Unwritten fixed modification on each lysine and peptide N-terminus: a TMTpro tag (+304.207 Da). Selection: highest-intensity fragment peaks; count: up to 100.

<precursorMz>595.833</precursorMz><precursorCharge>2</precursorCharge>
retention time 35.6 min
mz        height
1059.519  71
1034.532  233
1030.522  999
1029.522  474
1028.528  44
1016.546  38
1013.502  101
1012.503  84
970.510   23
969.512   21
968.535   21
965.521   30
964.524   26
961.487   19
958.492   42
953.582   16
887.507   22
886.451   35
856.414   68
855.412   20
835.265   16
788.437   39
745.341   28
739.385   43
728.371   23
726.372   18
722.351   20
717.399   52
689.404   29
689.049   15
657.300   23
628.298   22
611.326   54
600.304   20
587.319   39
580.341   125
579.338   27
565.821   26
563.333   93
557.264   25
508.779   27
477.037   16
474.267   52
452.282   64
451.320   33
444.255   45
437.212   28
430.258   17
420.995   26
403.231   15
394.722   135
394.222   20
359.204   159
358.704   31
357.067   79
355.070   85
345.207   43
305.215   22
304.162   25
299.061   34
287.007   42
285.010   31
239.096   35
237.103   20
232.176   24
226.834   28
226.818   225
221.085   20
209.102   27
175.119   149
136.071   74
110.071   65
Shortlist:
- FQHAVER 99%
Modifications: only the fixed ones | Calculated mass: 1189.6528 Da | Cleavages seen: 6 of 6 | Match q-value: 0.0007
Peaks accounted for: 110.071 -> Imm-H | 175.119 -> y1 | 304.162 -> y2 | 305.215 -> cleaved tag | 394.722 -> b4²⁺ | 403.231 -> y3 | 437.212 -> internal HAVE | 444.255 -> b5²⁺ | 452.282 -> b1 | 474.267 -> y4 | 508.779 -> b6²⁺ | 580.341 -> b2 | 587.319 -> precursor-NH3²⁺ | 611.326 -> y5 | 689.404 -> a3 | 717.399 -> b3 | 722.351 -> y6-NH3 | 739.385 -> y6 | 788.437 -> b4 | 887.507 -> b5 | 1016.546 -> b6

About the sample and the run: Cleaved with trypsin. The instrument in this experiment was Orbitrap Fusion Lumos.